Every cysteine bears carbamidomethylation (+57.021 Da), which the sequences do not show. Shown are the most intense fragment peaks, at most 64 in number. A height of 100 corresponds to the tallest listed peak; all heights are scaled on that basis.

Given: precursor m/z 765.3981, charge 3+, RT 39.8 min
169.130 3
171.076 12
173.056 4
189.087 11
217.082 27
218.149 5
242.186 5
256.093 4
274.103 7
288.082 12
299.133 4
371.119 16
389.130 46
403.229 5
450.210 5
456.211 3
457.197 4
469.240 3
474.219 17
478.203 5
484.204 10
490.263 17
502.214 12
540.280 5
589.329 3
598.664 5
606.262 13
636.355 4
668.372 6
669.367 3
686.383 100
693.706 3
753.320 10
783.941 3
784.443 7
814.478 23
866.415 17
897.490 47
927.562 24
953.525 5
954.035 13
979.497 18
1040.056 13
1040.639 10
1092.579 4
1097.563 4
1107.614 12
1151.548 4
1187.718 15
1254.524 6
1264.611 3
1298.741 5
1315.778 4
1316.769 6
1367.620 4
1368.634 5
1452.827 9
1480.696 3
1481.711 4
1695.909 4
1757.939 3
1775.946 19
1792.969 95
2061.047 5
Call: TDGDLPENHQFILKPVSGQAK
Match probability: 99%
Close rivals: nothing close
Modifications: none | Chemical formula: C101H160N28O33 | Calculated monoisotopic mass: 2293.1703 Da | Error: +1.0 ppm | Bonds covered: 17 of 20 | Source protein: Vacuolar protein sorting-associated protein (SMACR_09548, A0A8S8ZY54) | Residues: 230-250 | Species: Sordaria macrospora | Neutral mass: 2293.172 Da | Residues the ladder does not order: T1-D2, G18-Q19, A20-K21
Peak annotations: int. DG 173.056, a2 189.087, b2 217.082, y2 218.149, int. LK 242.186, b3-H2O 256.093, b3 274.103, int. DGD 288.082, b4-H2O 371.119, b4 389.130, y4 403.229, int. PVSGQ 469.240, a5 474.219, int. PENH 478.203, b5-H2O 484.204, y5 490.263, b5 502.214, int. PVSGQA 540.280, y6 589.329, int. PENHQ 606.262, y7-H2O 668.372, y7 686.383, y14 2+ 783.941, y8 814.478, y9 927.562, y17 2+ 953.525, y10 1040.639, y11 1187.718, b11 1254.524, y12-NH3 1298.741, y12 1315.778, b12 1367.620, b12 isotope 1368.634, y13 1452.827, b13 1480.696, b13 isotope 1481.711, y15 1695.909, y16-NH3 1775.946, y16 1792.969

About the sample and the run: The sample was taken from Sordaria macrospora. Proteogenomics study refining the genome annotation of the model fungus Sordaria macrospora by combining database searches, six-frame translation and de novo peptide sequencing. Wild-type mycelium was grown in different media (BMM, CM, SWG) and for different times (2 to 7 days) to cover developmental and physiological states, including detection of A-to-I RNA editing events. The sample: strain: R19027 (wild type); genotype: wild type; genome: PRJNA391581; material: mycelium; time: 7 days; medium: BMM liquid medium; method: trypsin digestion, pH 8. Digestion: trypsin.